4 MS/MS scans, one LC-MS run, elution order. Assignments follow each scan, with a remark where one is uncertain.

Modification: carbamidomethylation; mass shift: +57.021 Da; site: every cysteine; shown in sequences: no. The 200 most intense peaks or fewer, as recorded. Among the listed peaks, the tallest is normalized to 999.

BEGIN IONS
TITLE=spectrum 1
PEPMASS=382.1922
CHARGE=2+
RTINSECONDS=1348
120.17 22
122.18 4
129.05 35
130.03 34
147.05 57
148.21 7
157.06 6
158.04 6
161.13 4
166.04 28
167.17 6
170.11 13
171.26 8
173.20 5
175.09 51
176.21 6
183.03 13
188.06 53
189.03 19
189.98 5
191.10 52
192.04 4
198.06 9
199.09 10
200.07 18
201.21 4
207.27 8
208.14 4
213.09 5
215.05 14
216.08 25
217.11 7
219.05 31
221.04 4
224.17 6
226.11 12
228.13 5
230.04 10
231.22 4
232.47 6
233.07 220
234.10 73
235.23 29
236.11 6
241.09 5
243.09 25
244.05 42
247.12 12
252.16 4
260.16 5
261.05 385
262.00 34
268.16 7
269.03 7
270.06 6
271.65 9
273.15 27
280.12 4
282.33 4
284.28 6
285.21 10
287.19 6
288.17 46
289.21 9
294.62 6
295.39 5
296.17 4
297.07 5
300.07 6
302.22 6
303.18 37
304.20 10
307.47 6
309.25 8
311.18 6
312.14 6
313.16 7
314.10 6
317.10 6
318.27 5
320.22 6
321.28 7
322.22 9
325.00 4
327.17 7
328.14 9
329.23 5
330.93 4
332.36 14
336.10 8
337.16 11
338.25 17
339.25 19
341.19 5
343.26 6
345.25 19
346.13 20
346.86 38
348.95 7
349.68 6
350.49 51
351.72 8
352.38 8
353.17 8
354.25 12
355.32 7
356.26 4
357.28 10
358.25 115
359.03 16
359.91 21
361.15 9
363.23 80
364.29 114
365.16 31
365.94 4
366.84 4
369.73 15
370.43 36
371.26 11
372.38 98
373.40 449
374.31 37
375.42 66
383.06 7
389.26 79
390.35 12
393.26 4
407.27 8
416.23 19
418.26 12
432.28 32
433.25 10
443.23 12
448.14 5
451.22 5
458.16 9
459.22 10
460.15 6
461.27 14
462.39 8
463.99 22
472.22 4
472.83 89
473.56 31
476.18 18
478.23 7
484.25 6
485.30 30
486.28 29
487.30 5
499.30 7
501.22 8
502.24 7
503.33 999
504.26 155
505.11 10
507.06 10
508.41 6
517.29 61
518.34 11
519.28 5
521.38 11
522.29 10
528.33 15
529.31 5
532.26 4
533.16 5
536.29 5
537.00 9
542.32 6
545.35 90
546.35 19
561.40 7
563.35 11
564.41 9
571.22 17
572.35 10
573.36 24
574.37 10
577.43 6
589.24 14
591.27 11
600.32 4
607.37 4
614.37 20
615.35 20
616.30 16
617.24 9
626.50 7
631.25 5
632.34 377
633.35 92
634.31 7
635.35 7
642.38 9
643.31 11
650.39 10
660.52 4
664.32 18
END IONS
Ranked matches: none found

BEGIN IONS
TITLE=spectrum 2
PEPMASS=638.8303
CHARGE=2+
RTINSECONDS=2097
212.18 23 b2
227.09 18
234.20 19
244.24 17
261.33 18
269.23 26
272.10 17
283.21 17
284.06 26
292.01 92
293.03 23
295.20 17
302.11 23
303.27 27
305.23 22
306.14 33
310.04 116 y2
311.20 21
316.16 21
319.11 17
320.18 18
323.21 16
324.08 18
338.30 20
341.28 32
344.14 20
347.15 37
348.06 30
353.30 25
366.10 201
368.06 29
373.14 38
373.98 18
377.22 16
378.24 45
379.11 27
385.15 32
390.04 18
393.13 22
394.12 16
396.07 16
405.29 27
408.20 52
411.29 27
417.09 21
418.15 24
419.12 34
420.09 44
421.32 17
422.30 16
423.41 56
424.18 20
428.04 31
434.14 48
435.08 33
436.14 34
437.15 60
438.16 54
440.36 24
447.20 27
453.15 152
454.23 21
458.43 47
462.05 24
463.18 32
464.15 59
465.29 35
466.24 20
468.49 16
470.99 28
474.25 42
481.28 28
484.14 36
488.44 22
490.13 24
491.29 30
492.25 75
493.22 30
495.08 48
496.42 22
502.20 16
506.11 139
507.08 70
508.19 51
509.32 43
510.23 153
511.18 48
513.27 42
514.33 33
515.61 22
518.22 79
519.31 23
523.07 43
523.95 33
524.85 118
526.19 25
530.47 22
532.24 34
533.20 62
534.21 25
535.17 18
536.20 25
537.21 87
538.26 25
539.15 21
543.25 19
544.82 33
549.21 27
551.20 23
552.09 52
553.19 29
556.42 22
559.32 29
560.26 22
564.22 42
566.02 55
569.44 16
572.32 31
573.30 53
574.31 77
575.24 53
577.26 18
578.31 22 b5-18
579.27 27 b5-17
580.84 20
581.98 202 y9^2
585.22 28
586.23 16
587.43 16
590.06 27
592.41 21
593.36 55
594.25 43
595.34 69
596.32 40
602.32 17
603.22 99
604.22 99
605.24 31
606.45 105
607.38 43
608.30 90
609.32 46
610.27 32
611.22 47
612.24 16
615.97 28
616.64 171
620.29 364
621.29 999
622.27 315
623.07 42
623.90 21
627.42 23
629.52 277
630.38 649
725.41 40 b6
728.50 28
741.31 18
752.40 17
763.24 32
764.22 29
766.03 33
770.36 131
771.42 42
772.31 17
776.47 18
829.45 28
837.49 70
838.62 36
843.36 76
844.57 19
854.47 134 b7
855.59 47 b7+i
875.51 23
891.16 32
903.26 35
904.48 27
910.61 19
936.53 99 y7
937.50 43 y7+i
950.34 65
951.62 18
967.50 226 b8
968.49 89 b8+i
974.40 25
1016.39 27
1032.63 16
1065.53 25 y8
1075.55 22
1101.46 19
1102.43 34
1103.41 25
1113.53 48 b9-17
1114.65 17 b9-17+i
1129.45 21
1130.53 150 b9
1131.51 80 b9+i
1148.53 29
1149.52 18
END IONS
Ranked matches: {"NPEVREEIYK": 0.99}
Modified residues: none; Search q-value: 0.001; Order not shown by the fragments: V4-E6

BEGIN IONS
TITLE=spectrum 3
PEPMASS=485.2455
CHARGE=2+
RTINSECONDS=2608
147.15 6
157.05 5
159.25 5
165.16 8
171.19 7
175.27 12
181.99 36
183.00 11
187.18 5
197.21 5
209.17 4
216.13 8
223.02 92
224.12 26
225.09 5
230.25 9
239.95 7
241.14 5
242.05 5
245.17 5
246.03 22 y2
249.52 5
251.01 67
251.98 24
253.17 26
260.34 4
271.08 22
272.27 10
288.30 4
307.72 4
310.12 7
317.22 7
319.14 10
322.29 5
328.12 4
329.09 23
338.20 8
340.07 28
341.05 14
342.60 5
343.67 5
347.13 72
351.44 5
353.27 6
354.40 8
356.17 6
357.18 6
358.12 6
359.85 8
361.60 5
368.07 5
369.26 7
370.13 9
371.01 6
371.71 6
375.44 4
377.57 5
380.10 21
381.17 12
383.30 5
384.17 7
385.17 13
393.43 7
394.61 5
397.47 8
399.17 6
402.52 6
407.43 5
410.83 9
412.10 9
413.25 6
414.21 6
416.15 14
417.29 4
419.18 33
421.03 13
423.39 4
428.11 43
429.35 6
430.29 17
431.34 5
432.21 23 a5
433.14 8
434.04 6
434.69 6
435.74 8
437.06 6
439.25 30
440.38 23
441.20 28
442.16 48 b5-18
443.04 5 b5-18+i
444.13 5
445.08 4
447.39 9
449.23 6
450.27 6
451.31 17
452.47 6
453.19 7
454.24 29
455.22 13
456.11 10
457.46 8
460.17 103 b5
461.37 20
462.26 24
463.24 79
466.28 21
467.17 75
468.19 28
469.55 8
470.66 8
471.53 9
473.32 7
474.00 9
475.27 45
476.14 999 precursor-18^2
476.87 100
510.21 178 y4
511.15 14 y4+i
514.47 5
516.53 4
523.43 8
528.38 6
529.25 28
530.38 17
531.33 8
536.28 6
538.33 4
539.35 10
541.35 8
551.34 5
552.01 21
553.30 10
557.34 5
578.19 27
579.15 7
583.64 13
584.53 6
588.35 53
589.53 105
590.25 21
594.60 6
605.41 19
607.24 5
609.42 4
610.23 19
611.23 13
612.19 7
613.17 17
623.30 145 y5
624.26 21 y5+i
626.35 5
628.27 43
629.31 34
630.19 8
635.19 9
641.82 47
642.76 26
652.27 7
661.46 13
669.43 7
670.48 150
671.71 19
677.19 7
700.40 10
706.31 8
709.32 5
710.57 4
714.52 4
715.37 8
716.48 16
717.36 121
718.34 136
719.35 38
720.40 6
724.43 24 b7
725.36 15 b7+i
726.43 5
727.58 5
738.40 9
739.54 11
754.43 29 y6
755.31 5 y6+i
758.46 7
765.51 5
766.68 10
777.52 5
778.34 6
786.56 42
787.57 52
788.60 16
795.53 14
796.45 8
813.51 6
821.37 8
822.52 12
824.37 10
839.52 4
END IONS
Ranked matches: {"GGTMLYTAR": 0.90}
Modified residues: none; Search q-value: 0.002; Order not shown by the fragments: G1-T3, Y6-T7, A8-R9

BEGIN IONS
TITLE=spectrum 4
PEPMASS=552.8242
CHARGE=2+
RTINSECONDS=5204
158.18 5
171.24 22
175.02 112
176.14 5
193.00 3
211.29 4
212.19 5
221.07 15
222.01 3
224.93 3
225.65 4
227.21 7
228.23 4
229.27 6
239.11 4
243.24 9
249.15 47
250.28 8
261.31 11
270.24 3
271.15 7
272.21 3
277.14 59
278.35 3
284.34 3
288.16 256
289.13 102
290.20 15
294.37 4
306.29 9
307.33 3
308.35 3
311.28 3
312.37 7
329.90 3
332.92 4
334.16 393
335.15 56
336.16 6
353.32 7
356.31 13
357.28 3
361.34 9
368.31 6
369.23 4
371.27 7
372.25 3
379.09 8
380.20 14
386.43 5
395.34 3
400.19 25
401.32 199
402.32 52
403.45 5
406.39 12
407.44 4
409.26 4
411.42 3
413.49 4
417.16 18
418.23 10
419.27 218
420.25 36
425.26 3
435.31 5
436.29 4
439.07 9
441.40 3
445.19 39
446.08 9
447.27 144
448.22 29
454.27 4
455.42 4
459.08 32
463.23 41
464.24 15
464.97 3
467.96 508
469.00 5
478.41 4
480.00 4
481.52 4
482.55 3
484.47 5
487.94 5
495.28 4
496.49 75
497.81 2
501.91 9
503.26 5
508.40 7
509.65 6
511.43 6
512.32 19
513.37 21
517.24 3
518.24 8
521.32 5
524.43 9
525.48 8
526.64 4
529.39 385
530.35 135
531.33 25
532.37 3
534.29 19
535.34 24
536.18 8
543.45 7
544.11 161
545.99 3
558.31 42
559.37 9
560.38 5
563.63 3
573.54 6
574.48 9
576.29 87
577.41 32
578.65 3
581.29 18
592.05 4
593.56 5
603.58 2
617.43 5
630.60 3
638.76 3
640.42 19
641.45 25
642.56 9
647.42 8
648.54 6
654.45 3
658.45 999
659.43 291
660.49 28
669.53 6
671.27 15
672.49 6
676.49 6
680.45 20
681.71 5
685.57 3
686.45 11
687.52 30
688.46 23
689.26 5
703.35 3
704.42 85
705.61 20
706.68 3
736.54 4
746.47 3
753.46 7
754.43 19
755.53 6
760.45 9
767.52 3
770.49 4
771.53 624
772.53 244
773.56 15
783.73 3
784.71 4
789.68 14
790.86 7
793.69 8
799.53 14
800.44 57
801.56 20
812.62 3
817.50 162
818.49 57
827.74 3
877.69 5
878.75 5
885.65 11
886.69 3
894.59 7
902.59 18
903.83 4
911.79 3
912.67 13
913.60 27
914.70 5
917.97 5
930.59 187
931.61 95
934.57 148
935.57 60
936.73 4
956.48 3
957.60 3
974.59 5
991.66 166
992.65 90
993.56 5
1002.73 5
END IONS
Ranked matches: no reliable match

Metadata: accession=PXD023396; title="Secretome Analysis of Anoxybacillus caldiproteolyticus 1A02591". Sample: Thermaerobacillus caldiproteolyticus. Sample conditions: strain: 1A02591; material: culture supernatant (secretome); medium: casein medium (0.3% casein, 0.2% yeast extract, artificial seawater, pH 7.5); time: 12 h growth at 55°C; extract: TCA/acetone precipitated proteins, trypsin digest; genome: JAEILW000000000. Enzyme used for proteolysis: trypsin. Spectra were recorded on LTQ Orbitrap Elite using CID fragmentation. Fragment tolerance: 0.5 m/z.